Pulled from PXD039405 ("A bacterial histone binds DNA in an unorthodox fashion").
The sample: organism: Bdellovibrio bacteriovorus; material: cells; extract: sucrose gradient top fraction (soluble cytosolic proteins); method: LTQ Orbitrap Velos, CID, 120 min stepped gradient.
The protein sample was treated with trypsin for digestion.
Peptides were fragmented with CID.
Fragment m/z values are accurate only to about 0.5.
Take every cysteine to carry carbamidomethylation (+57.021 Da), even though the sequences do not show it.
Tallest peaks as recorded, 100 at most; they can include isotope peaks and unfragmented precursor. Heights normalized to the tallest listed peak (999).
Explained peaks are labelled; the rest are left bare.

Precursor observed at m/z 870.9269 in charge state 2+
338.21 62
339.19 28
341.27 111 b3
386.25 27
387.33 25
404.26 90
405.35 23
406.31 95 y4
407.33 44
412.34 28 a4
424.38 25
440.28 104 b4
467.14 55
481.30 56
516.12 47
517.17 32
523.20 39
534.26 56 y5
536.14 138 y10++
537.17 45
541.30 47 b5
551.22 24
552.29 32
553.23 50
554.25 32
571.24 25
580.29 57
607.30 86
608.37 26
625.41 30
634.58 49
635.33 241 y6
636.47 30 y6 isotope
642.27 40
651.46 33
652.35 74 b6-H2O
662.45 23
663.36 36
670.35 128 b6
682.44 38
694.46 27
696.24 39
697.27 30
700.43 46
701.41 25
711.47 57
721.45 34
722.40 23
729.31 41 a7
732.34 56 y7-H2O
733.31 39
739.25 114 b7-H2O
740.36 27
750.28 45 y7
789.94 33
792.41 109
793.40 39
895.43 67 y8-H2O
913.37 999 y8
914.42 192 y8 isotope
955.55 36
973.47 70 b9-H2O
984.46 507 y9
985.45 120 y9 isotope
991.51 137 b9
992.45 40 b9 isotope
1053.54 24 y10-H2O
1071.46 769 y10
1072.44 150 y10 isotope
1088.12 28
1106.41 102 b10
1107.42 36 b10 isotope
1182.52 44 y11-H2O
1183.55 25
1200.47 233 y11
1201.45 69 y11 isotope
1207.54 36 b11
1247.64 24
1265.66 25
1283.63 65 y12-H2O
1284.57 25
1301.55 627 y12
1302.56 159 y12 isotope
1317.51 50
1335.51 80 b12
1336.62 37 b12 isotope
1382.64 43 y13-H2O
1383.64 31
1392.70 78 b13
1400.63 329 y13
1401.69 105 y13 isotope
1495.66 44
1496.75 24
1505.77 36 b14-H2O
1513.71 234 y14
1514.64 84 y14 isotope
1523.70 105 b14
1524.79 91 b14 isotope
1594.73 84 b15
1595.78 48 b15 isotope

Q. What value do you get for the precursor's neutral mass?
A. 1739.839 Da, which is the difference m/z − 1.00728 multiplied by 2.

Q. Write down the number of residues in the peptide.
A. 16 amino acid residues.

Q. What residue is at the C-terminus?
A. Residue: lysine (K).

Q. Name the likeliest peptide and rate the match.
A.
1. VQIVTESAYDTQGMAK - 99%

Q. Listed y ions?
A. y4, y5, y6, y7, y8, y9, y10, y11, y12, y13 and y14.